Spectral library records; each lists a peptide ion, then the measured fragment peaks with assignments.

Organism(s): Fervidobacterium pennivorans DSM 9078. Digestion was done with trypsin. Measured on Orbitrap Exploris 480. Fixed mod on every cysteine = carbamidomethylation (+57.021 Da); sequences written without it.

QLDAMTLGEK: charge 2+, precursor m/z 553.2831
129.103 → 100.0 y1-H2O
197.129 → 94.4 internal-TL-H2O
864.415 → 80.5 y8
333.178 → 64.3 y3
544.278 → 61.6 precursor-H2O^2+
547.311 → 61.3 y5
175.120 → 60.8
214.156 → 56.5 a2
147.113 → 55.1 y1
196.145 → 50.4
678.352 → 49.7 y6
120.081 → 46.8
340.151 → 46.5 b3-NH3
749.388 → 37.9 y7
446.262 → 35.0 y4
225.123 → 34.6 b2-NH3
130.087 → 26.6 y1-NH3
289.133 → 25.0
136.076 → 24.2
411.188 → 24.2 b4-NH3
185.165 → 22.1
723.896 → 18.2
258.146 → 17.1 y2-H2O
224.140 → 16.5 b2-H2O
159.077 → 16.0 internal-DA-CO
339.166 → 15.4 b3-H2O
129.066 → 15.3
812.396 → 14.6 b8-H2O
247.146 → 14.3
599.308 → 13.6
187.072 → 12.8 internal-DA
454.268 → 12.7
169.134 → 12.6
201.124 → 12.1
141.066 → 11.9
624.279 → 11.9
276.156 → 11.7 y2
226.568 → 11.5
242.150 → 11.3 b2
977.504 → 11.1 y9
436.200 → 11.1
383.195 → 11.0
183.150 → 10.9
207.113 → 10.8
294.182 → 10.7
219.151 → 10.5
226.120 → 10.5
171.113 → 10.2 internal-LG
602.828 → 10.1
158.093 → 10.0
536.261 → 10.0
642.294 → 9.9 b6-H2O
226.536 → 9.8
215.138 → 9.8 internal-TL
538.797 → 9.8
535.255 → 9.6
529.302 → 9.5 y5-H2O
603.322 → 9.4
240.135 → 9.1
211.145 → 8.7
401.148 → 8.4
660.337 → 8.3 y6-H2O
846.407 → 8.0 y8-H2O
541.241 → 7.9 b5-H2O
ID confidence: very strong, 99%

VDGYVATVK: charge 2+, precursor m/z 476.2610
852.445 → 100.0 y8
737.419 → 80.0 y7
187.107 → 74.4 a2
215.103 → 59.4 b2
129.102 → 55.6 y1-H2O
595.249 → 52.7
169.097 → 50.9
517.335 → 50.9 y5
136.076 → 50.2 Y immonium
159.076 → 47.6
701.355 → 47.1
531.251 → 45.0
187.072 → 44.9
418.266 → 38.9 y4
347.229 → 37.1 y3
147.113 → 33.6 y1
765.358 → 33.5
143.118 → 32.4 internal-VA-CO
141.066 → 30.3
244.093 → 30.0
226.539 → 27.5
336.118 → 24.5 internal-DGY
834.433 → 23.6 y8-H2O
175.119 → 23.2
272.124 → 22.4 b3
320.161 → 18.3 internal-GYV
743.396 → 18.3
389.181 → 18.1
246.181 → 17.9 y2
589.262 → 17.6
361.183 → 16.8
254.150 → 16.0
508.219 → 12.9
420.728 → 12.7
226.572 → 12.7
435.185 → 12.2 b4
573.304 → 12.1
474.235 → 11.8
720.376 → 11.8
130.086 → 11.7 y1-NH3
680.398 → 10.5 y6
719.386 → 10.5
492.243 → 10.3
221.092 → 9.7 internal-GY
272.163 → 9.5
400.255 → 9.4 y4-H2O
193.097 → 9.4 internal-GY-CO
688.335 → 9.3 b7-H2O
120.081 → 8.8
201.123 → 8.5 y4-NH3^2+
183.149 → 8.4
391.198 → 8.4 internal-GYVA
407.192 → 8.1 a4
240.134 → 7.4
607.273 → 7.4
499.328 → 7.4 y5-H2O
171.113 → 7.4 internal-VA
644.330 → 7.3
185.165 → 7.2
311.172 → 7.1
157.134 → 7.1
403.238 → 6.9
444.223 → 6.7
329.180 → 6.5
ID confidence: very strong, 99%

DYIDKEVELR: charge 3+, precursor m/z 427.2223
120.081 → 100.0
226.553 → 67.4
251.103 → 48.9 a2
129.102 → 47.2
639.335 → 45.8
219.149 → 31.4
136.076 → 29.0 Y immonium
185.165 → 28.2
638.331 → 24.2
175.119 → 22.6 y1
645.361 → 21.3 y5
288.203 → 14.1 y2
605.272 → 13.0
247.145 → 10.7
718.363 → 10.7
387.231 → 10.5 y6^2+
147.113 → 9.5
229.156 → 9.4
201.124 → 9.2
226.120 → 8.9
637.339 → 7.7
237.123 → 7.3
417.249 → 7.0 y3
203.128 → 7.0
120.092 → 6.8
516.320 → 6.7 y4
444.741 → 6.5 y7^2+
492.270 → 6.3 y8-H2O^2+
171.150 → 6.1
191.085 → 5.9
494.236 → 5.9
143.117 → 5.9
228.134 → 5.8
244.130 → 5.7
773.451 → 5.6 y6
738.413 → 5.5
213.159 → 5.4
185.131 → 5.4
451.275 → 5.2
362.223 → 5.2
1141.553 → 5.0
158.093 → 4.8 y1-NH3
199.181 → 4.7
609.276 → 4.7
130.086 → 4.6
200.141 → 4.4
641.328 → 4.2
173.128 → 4.1
207.113 → 4.0
146.060 → 4.0
279.097 → 4.0 b2
178.230 → 3.9
233.094 → 3.8
ID confidence: very strong, 99%

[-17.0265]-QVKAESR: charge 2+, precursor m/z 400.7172
186.124 → 100.0
587.342 → 95.9
294.174 → 78.2
129.102 → 77.6
450.283 → 42.6
462.230 → 41.6 y4
459.247 → 33.9
348.701 → 28.1
262.151 → 24.8 y2
169.097 → 18.5
392.218 → 17.2
230.127 → 17.2
175.119 → 16.5 y1
141.102 → 16.1
299.167 → 15.4
391.194 → 14.9 y3
183.113 → 14.9 a2
295.667 → 14.0 y5^2+
322.188 → 13.5
287.152 → 13.4 y5-NH3^2+
343.709 → 13.2
226.553 → 12.2
590.324 → 10.8 y5
284.653 → 9.8
696.394 → 9.1
127.087 → 8.8
336.682 → 8.7
339.694 → 8.7
214.119 → 8.1
570.318 → 8.0
333.167 → 7.9
285.662 → 7.7
597.328 → 7.5
136.076 → 7.4
410.240 → 7.2 b4
147.113 → 6.5
383.706 → 6.2
433.258 → 6.1
328.170 → 5.9
237.135 → 5.9
383.208 → 5.7
303.215 → 5.6
130.087 → 5.4
158.092 → 5.2 y1-NH3
351.176 → 5.2
374.697 → 5.1
285.166 → 4.7
672.357 → 4.6
285.134 → 4.0
568.299 → 4.0
245.125 → 3.9 y2-NH3
432.271 → 3.9
441.233 → 3.6
319.660 → 3.5
304.175 → 3.2
361.708 → 3.1
166.061 → 3.1
558.312 → 2.8
442.224 → 2.8
247.118 → 2.8
686.409 → 2.8
319.165 → 2.7
290.160 → 2.7
391.714 → 2.6 precursor-H2O^2+
ID confidence: very strong, 99%

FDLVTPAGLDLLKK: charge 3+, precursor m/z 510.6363
120.081 → 100.0 F immonium
477.803 → 32.8 y9^2+
954.595 → 30.1 y9
226.553 → 29.6
263.103 → 22.6 b2
201.123 → 21.3 internal-VT
129.102 → 20.6 y1-H2O
235.108 → 19.8 a2
786.507 → 16.5 y7
229.118 → 16.4 internal-DL
857.547 → 15.1 y8
185.165 → 14.7 internal-LV-CO
663.380 → 13.3
792.423 → 12.4
528.327 → 12.0 y10^2+
217.098 → 11.5
213.160 → 10.7 internal-LV
1055.646 → 10.4 y10
516.312 → 9.5
275.208 → 9.0 y2
616.405 → 8.2 y5
147.113 → 7.5 y1
376.187 → 7.3 b3
401.288 → 7.2
173.128 → 6.3 internal-VT-CO
169.097 → 6.1 internal-PA
175.118 → 5.6
171.113 → 5.5 internal-GL
328.187 → 5.5 internal-DLV
905.510 → 5.2
141.102 → 5.1 internal-PA-CO
454.231 → 4.8 internal-PAGLD
501.372 → 4.0 y4
191.118 → 3.9
739.473 → 3.6
183.150 → 3.4
558.291 → 3.3 b5-H2O
130.086 → 3.2 y1-NH3
199.108 → 3.2 internal-TP
567.314 → 3.1 internal-PAGLDL
680.401 → 2.7
288.204 → 2.7
774.423 → 2.7
286.139 → 2.7 internal-GLD
242.187 → 2.6 internal-LK
576.300 → 2.5 b5
143.118 → 2.5 internal-GL-CO
226.118 → 2.4 internal-PAG
399.223 → 2.3 internal-GLDL
185.128 → 2.3
364.149 → 2.3
211.144 → 2.2
314.208 → 2.2 internal-LVT
512.320 → 2.2
429.240 → 2.2
459.225 → 2.1
339.206 → 2.1 internal-PAGL
568.860 → 2.1 y11-H2O^2+
519.322 → 2.1 y10-H2O^2+
183.114 → 2.1 internal-VT-H2O
270.145 → 2.0 internal-TPA
729.481 → 1.9 y6
128.107 → 1.9
1011.621 → 1.8
ID confidence: very strong, 99%